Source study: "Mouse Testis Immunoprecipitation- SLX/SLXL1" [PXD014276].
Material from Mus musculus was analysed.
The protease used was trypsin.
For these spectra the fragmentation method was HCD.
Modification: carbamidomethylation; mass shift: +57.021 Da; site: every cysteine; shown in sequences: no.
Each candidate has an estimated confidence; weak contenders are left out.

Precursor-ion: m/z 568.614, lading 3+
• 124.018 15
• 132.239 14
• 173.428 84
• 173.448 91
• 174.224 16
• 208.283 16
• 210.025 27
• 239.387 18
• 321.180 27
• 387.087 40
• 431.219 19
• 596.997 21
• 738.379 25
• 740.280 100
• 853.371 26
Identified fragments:
321.18  y3
738.38  y7
740.28  b7
853.37  b8
Putative peptide: HDSLDGDILGNFVSSK (confidence 90%)
Mods: none; Matched intensity: 33%; Bonds covered: 4 of 15; Precursor neutral mass: 1702.820 Da